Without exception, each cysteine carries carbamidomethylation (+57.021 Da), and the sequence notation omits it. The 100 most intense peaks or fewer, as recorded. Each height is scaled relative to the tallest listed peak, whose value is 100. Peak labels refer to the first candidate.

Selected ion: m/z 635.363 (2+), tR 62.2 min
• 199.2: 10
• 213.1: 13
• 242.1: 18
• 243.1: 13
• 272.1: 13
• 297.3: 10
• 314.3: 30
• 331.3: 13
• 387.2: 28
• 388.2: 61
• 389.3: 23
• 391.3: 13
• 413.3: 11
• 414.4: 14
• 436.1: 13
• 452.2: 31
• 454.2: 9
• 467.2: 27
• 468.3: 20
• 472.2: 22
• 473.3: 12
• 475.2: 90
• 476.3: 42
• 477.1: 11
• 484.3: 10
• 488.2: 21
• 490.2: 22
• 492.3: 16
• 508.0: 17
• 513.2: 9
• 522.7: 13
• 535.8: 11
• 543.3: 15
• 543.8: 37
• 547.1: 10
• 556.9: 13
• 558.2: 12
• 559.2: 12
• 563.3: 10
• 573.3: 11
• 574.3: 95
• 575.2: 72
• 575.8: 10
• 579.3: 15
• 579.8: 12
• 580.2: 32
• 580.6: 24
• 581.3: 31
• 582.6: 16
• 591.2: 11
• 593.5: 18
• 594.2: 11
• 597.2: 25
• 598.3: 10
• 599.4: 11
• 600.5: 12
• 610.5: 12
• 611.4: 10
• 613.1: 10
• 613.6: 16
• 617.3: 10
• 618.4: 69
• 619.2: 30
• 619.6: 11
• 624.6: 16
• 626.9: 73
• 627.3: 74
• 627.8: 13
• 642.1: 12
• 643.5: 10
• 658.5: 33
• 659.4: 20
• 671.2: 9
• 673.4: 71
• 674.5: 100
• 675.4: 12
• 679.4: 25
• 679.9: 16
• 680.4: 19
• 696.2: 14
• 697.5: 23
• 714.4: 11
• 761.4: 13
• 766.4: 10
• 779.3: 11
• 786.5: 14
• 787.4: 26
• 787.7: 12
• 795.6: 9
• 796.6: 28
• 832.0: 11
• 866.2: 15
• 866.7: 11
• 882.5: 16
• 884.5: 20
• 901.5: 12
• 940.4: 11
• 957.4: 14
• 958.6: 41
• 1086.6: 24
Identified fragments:
331.3  y3+ +GVR
388.2  y4+ +G
475.2  y5+ +S
574.3  y6+ +V
673.4  y7+ +V
786.5  y8+ +L
242.1  b3+ +LAG
484.3  b6+ +AGN
882.5  b10+
467.2  b6-NH3+
579.3  b7-H2O+
627.3  parent-NH3++
Peptide: LAGAGNLVVSGGVR
Posterior probability: 99%
Share of listed intensity explained: 23%; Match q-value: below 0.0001; Order taken from the database: L1-G3, A4-N6, G12-R14

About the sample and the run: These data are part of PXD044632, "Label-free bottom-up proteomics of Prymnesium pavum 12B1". The analysed material came from Prymnesium parvum. Sample details: strain: 12B1; material: lyophilized cell pellet; extract: tryptic peptides (urea/SDS lysate). Enzymatic digestion was performed using trypsin. Peptides were fragmented with CID and the spectra were recorded on Orbitrap Fusion. Fragment masses are of low resolution, good to about 0.5 m/z.